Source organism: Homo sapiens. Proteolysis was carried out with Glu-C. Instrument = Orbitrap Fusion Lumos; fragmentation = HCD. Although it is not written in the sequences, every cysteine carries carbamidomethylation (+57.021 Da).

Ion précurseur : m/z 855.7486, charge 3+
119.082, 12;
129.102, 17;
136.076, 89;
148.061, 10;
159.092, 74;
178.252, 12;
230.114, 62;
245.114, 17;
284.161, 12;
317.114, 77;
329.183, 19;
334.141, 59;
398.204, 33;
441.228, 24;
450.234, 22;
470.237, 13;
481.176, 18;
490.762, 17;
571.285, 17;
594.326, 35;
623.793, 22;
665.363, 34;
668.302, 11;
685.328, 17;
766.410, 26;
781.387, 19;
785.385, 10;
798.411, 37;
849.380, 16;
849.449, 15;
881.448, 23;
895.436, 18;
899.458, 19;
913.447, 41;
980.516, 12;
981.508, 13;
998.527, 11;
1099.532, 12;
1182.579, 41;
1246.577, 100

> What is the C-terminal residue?
Glutamate, i.e. E.

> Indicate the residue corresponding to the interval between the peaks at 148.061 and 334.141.
Delta = 186.080; match: tryptophan (W) (residue mass 186.079).

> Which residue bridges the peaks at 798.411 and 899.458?
Observed difference: 101.047. Matching residue: threonine (T). Residue mass: 101.048.

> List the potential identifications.
TQVNQNITVTGYPGDKPVATM(ox)WE 99%

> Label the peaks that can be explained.
immonium Y at 136.076, y1 at 148.061, immonium W at 159.092, b2 at 230.114, b3 at 329.183, y2 at 334.141, int(PGDK) at 398.204, int(QVNQ) at 470.237, y3 at 481.176, b5 at 571.285, int(PGDKPV) at 594.326, y11²⁺ at 623.793, b6-NH3 at 668.302, b6 at 685.328, b7-NH3 at 781.387, y7-CH4SO at 785.385, b7 at 798.411, y7 at 849.380, b8-H2O at 881.448, b8 at 899.458, b9-H2O at 980.516, b9-NH3 at 981.508, b9 at 998.527, y11-CH4SO at 1182.579, y11 at 1246.577

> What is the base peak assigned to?
m/z 1246.577 represents y11, namely the last 11 residues (PGDKPVATMWE), charge 1+.